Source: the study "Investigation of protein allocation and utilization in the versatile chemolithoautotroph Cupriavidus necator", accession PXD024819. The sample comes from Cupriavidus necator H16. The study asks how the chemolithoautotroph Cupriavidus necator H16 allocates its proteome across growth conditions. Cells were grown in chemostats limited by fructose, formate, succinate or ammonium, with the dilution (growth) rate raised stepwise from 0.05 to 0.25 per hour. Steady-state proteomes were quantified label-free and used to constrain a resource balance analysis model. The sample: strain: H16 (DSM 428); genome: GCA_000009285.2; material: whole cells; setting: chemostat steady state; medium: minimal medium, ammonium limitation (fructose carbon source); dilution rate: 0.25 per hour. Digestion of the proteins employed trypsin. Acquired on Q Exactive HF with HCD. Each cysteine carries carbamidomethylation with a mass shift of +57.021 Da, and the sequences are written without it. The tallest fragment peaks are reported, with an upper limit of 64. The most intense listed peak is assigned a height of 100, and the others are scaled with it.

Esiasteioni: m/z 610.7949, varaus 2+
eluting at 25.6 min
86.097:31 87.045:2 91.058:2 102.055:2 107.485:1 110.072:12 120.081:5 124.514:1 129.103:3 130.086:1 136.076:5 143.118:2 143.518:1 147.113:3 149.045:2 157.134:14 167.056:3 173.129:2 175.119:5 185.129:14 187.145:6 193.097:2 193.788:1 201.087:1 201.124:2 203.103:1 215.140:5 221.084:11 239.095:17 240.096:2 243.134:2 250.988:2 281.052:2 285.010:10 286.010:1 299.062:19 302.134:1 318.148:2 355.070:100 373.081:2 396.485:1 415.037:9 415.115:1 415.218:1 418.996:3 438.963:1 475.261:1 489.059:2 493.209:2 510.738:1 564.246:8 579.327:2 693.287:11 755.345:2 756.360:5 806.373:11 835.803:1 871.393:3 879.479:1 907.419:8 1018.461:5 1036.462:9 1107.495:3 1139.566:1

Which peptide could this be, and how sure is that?
  LAETLEACGEK [near certain]

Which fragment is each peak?
| m/z | ion |
|---|---|
| 86.10 | L/I immonium |
| 102.06 | E immonium |
| 129.10 | y1-H2O |
| 130.09 | y1-NH3 |
| 147.11 | y1 |
| 157.13 | a2 |
| 185.13 | b2 |
| 302.13 | int AET |
| 415.22 | b4 |
| 493.21 | y4 |
| 564.25 | y5 |
| 693.29 | y6 |
| 806.37 | y7 |
| 907.42 | y8 |
| 1036.46 | y9 |
| 1107.50 | y10 |